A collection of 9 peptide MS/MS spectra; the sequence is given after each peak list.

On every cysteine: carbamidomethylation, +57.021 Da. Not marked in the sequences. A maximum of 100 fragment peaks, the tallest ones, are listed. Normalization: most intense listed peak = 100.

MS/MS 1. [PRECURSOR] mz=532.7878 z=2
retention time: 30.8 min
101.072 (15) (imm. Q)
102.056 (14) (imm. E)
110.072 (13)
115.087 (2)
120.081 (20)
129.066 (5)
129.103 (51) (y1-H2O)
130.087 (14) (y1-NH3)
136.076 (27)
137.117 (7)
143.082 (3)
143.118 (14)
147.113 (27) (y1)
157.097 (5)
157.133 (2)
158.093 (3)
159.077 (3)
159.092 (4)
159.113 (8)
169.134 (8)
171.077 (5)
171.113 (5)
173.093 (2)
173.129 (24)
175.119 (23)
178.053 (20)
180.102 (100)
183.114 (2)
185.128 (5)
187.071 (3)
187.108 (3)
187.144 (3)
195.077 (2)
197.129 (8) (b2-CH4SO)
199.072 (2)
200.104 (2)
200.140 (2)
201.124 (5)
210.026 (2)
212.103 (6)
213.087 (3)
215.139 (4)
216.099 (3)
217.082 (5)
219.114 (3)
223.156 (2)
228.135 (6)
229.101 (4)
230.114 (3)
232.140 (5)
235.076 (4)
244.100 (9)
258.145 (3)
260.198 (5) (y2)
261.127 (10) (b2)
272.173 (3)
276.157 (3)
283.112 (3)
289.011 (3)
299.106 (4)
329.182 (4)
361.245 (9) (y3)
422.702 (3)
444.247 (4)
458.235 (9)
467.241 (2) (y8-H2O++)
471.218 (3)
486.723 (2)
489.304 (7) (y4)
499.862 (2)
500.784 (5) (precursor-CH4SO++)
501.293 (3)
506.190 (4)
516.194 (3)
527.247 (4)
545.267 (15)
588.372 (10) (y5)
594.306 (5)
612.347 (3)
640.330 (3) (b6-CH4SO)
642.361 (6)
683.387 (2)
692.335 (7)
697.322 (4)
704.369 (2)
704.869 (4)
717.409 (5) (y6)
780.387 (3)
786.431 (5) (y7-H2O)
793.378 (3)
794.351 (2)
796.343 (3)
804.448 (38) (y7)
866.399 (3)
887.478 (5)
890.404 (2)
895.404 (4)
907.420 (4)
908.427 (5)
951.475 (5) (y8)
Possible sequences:
1. LM[+15.9949]SEVQTLK, near certain
Observed mass: 1063.561 Da

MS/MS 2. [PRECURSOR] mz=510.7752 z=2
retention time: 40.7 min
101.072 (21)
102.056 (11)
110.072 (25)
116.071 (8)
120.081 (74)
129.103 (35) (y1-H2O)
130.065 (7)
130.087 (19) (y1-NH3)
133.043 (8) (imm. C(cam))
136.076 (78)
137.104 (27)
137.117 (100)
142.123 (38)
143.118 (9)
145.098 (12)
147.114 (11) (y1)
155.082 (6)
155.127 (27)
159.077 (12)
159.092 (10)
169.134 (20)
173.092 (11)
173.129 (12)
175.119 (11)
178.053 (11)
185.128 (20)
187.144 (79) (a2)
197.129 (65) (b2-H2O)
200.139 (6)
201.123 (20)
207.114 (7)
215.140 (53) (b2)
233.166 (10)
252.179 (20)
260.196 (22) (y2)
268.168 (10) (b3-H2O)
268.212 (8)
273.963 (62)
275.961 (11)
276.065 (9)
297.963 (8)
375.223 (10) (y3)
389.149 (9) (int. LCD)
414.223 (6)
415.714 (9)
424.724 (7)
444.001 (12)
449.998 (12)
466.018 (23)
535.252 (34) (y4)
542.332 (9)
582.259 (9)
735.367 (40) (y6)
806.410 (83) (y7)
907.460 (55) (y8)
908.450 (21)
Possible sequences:
1. ITASLCDLK, near certain
Observed mass: 1019.536 Da

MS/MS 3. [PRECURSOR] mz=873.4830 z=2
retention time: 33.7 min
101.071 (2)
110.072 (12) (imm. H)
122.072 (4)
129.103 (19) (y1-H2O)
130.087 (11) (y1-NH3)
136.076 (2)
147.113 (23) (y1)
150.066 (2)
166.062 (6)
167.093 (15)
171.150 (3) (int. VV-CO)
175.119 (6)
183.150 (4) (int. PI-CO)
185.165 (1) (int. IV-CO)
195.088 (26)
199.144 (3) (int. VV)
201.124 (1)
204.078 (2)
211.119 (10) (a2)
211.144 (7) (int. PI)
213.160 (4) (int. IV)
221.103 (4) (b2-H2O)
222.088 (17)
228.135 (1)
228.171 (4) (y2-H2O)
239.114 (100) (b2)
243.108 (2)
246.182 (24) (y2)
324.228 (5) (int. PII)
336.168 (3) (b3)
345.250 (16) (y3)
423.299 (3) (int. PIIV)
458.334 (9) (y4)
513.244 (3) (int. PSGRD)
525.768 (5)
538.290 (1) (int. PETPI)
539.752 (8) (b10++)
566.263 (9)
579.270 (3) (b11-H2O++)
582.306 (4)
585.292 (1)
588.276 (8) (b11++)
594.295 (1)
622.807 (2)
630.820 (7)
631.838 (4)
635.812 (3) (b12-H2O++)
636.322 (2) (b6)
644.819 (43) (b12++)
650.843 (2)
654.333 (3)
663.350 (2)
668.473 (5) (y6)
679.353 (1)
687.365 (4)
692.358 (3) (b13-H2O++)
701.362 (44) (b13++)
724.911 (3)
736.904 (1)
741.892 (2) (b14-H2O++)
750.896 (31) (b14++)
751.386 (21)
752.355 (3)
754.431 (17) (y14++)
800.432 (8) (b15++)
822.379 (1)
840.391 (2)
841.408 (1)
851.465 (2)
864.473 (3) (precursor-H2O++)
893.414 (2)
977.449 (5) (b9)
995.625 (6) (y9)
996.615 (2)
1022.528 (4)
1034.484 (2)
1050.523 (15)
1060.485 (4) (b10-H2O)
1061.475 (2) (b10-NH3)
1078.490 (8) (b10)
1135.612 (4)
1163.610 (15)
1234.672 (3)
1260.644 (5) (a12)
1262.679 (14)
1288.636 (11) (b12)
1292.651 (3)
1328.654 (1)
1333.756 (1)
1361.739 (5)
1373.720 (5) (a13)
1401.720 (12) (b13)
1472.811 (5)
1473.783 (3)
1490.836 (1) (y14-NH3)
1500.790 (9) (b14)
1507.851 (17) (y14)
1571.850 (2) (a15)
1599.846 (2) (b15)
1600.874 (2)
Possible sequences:
1. THPSGRDPETPIIVVK, near certain
Observed mass: 1744.951 Da

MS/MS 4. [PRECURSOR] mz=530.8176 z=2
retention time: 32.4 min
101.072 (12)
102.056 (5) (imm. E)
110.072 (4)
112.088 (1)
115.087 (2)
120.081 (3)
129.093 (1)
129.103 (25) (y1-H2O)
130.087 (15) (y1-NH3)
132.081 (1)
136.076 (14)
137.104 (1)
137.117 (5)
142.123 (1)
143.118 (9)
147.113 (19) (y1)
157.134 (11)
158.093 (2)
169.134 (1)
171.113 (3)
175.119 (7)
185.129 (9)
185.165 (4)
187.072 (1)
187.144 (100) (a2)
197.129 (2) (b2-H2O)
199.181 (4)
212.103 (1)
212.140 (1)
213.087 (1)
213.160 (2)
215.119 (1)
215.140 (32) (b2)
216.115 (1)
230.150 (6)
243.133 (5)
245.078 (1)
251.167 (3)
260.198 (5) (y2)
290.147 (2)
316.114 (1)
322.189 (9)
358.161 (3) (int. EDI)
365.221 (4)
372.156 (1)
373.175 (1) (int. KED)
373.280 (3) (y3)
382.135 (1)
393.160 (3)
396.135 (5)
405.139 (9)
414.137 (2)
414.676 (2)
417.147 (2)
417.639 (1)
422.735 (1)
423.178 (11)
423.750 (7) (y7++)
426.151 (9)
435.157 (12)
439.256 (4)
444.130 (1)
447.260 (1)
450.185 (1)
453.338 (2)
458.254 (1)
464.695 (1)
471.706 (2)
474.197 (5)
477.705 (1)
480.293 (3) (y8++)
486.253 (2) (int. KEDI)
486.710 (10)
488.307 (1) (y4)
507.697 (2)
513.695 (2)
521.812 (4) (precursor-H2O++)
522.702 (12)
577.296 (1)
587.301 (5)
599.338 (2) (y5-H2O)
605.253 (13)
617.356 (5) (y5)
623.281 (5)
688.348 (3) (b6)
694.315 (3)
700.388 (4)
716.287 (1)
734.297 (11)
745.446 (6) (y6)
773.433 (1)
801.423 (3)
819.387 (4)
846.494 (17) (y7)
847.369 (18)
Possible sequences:
1. TLTKEDIIK, near certain
Observed mass: 1059.621 Da

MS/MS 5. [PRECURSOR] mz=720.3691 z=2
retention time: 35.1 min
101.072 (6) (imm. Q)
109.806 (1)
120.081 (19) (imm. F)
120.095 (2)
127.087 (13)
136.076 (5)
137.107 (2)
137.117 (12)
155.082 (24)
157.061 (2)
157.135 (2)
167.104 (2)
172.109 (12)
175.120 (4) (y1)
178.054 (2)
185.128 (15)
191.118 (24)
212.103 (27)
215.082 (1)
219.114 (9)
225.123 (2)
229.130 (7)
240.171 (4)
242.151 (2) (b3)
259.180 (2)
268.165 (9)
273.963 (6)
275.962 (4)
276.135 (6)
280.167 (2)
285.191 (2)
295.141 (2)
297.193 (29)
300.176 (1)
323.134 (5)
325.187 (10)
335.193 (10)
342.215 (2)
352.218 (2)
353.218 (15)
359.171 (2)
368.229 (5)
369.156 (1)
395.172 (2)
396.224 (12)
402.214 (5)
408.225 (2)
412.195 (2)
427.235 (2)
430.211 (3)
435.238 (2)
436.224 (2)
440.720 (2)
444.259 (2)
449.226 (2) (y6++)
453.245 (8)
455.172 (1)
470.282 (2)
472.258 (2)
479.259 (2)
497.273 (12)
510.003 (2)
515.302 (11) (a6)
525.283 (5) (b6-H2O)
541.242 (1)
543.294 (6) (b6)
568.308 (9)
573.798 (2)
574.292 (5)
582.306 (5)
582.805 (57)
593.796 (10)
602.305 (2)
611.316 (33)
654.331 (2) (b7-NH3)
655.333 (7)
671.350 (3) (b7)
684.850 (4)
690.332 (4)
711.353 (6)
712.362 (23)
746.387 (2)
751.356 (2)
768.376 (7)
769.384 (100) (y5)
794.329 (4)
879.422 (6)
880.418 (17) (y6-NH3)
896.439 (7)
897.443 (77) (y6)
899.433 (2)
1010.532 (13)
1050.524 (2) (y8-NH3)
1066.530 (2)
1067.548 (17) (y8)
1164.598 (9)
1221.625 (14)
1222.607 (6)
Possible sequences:
1. GIAMAVQFFWNR, very likely
Observed mass: 1438.724 Da

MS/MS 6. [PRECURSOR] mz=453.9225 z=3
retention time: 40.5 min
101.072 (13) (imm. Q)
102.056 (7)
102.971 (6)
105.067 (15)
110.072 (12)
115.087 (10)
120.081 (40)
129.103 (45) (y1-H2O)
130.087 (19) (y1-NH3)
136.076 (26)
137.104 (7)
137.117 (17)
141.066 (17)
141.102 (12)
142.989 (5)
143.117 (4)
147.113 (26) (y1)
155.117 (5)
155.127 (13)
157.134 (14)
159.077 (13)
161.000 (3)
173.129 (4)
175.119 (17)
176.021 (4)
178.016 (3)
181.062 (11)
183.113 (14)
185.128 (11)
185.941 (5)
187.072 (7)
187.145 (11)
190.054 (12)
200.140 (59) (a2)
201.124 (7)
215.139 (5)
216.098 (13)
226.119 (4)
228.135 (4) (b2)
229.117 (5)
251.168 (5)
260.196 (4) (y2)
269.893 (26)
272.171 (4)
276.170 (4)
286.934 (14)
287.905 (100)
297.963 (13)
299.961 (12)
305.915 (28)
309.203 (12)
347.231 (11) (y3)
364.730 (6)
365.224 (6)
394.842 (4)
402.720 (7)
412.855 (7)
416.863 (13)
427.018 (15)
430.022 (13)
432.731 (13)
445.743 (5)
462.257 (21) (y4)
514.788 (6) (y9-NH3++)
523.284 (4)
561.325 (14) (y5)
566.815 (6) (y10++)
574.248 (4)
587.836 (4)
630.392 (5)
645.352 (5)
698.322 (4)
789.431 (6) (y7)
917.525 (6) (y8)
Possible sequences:
1. NISQKDIVDSIK, near certain
Observed mass: 1358.746 Da

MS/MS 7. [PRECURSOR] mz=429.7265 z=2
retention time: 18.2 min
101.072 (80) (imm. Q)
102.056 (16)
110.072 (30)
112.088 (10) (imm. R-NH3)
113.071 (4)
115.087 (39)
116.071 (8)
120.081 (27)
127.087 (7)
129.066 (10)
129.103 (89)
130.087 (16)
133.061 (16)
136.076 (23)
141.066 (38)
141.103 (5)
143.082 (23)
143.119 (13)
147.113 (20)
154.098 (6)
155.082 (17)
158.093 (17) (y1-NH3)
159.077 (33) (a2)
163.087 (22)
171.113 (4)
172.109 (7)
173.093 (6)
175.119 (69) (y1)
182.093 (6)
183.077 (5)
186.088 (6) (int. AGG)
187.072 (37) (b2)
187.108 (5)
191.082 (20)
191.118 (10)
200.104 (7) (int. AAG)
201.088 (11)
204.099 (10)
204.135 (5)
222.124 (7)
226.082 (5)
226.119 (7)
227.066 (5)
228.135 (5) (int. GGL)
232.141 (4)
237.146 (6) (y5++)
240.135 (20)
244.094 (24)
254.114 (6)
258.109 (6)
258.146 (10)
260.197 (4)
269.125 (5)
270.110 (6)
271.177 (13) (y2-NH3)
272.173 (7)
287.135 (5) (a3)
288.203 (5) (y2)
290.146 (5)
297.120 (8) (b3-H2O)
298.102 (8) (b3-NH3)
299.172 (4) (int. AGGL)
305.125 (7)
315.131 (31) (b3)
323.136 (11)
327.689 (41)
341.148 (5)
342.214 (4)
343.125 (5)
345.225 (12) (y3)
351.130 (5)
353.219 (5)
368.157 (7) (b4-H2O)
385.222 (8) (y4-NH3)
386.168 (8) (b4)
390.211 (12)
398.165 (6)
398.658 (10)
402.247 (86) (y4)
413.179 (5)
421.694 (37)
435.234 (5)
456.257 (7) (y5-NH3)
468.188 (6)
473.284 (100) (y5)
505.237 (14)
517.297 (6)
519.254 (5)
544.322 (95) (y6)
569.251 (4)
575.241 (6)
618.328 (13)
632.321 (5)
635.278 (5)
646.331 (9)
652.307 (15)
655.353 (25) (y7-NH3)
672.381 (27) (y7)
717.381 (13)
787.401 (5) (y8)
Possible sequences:
1. ADQAAGGLR, near certain
Observed mass: 857.438 Da

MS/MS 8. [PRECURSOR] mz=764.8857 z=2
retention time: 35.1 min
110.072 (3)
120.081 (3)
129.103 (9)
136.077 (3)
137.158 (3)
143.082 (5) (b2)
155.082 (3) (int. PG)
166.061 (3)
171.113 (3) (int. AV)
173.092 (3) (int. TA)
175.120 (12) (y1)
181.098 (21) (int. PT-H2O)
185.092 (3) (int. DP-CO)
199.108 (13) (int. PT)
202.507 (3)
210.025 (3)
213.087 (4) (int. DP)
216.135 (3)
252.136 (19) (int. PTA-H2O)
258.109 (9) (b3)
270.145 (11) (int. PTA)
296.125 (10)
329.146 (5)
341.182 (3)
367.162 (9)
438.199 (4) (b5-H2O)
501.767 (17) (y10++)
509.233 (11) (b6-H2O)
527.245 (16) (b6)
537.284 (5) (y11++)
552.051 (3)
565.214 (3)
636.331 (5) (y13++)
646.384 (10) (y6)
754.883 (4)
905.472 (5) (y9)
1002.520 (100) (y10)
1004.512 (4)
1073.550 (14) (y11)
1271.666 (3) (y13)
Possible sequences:
1. AADPTAPGSDSAVTLR, very likely
Observed mass: 1527.757 Da

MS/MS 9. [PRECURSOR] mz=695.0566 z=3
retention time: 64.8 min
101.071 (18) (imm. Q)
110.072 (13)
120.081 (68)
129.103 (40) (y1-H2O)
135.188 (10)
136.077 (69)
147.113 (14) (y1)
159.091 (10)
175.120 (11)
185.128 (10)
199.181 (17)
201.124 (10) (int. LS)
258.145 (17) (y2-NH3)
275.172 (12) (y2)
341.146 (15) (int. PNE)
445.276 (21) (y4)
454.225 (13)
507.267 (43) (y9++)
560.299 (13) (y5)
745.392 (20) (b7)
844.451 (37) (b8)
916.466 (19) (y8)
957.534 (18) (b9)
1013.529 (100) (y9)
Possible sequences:
1. GKDLSMIVLLPNEIDGLQK, near certain
Observed mass: 2082.148 Da

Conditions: Experimental condition: organism: Homo sapiens; hepatitis C virus; strain: Huh7.5; material: cell lysate streptavidin pull-down; extract: biotinylated proteins, streptavidin enrichment, in-gel trypsin digest. The digest was prepared with trypsin. Instrument: Q Exactive (fragmentation by HCD).